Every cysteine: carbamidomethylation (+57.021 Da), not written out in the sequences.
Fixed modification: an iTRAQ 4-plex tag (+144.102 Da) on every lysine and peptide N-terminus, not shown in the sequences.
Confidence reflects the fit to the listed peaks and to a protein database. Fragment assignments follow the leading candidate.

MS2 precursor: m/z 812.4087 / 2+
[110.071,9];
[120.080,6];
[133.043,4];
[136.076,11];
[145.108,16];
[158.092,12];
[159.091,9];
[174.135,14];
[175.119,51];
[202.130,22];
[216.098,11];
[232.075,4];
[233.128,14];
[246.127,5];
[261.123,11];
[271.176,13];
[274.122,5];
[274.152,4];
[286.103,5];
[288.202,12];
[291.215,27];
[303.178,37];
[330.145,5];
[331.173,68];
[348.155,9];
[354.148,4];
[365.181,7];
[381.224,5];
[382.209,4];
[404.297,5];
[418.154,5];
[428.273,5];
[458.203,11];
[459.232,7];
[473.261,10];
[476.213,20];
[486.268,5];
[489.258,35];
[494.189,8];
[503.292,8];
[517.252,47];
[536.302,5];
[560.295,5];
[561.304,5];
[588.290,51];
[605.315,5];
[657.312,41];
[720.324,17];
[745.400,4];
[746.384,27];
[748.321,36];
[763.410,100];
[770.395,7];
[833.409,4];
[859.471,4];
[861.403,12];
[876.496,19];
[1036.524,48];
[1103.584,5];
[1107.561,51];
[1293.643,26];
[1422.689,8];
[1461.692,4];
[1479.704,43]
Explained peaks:
* 763.410 = y6+
* 331.173 = b2+
* 588.290 = b4+
* 1107.561 = y9+
* 175.119 = y1+
* 1036.524 = y8+
* 517.252 = b3+
* 303.178 = a2+
* 748.321 = b5+
* 489.258 = a3+
* 746.384 = y6-NH3+
* 1293.643 = y10+
* 202.130 = b1+
* 476.213 = internal-PYSQ
* 876.496 = y7+
* 720.324 = a5+
* 145.108 = tag ion
* 174.135 = a1+
* 233.128 = internal-PY-CO
* 271.176 = y2-NH3+
* 861.403 = b6+
* 288.202 = y2+
* 158.092 = y1-NH3+
* 261.123 = internal-PY
* 216.098 = internal-SQ
* 136.076 = imm(Y)
* 159.091 = imm(W)
* 348.155 = internal-PYS
* 503.292 = y4+
* 1422.689 = y11+
* 486.268 = y4-NH3+
* 274.122 = internal-CI
* 418.154 = internal-WAC
* 560.295 = a4+
* 330.145 = internal-PYS-H2O
* 246.127 = internal-CI-CO
* 833.409 = a6+
* 133.043 = imm(C(cam))
* 232.075 = internal-AC
* 382.209 = y6++
* 859.471 = y7-NH3+
* 745.400 = y6-H2O+
Sequences that fit:
1. GEWACIPYSQLR - 99%
Modifications: only the fixed ones; Molecular formula: C70[13C]3H110N19[15N]O20S; Error: +1.9 ppm; Intensity explained: 79%; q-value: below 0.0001

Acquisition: Material from Mus musculus was analysed. Cmtm4 knockout mice made by CRISPR-Cas9 show male infertility. Sperm proteins from pooled knockout and wild-type mice were compared by iTRAQ-labelled quantitative proteomics. Peptides were generated by digestion with trypsin. Recorded on Q Exactive.